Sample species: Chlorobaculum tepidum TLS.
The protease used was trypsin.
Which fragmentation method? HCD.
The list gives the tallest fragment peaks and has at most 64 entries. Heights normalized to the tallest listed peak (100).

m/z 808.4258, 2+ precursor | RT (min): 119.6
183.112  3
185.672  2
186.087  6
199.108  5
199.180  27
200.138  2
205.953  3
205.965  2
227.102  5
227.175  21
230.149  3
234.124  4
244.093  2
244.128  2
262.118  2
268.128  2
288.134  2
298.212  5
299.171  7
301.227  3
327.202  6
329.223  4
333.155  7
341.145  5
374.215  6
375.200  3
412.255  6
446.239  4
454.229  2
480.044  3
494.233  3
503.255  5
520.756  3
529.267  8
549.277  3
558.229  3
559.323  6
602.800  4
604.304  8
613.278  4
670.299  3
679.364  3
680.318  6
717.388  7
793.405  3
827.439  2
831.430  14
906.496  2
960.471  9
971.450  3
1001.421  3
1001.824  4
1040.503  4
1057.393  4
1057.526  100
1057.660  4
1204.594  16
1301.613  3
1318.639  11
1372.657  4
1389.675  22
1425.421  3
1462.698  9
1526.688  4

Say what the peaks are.
1057.53 y9 | 199.18 a2 | 1389.68 y12 | 227.18 b2 | 1204.59 y10 | 831.43 y7 | 1318.64 y11 | 960.47 y8 | 604.30 y5 | 529.27 y9^2 | 299.17 internal IAN | 717.39 y6 | 333.16 internal ANF | 186.09 internal AN | 559.32 b5 | 412.26 b4 | 374.22 y3 | 298.21 b3 | 341.15 internal PEN | 199.11 internal PE-CO | 227.10 internal PE | 503.26 y4 | 234.12 internal NF-CO | 1372.66 y12-NH3 | 446.24 internal IANF | 1040.50 y9-NH3 | 602.80 y10^2 | 520.76 y9-NH3^2 | 1301.61 y11-NH3 | 454.23 internal PENL | 262.12 internal NF | 244.09 internal EN

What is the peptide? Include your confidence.
IIANFPENLTEAQR
Confidence: confident, 99%

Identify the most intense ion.
m/z 1057.526: y9, the last 9 residues (PENLTEAQR), charge 1+.

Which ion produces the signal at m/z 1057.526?
The signal at m/z 1057.526 corresponds to y9, namely the last 9 residues (PENLTEAQR), charge 1+.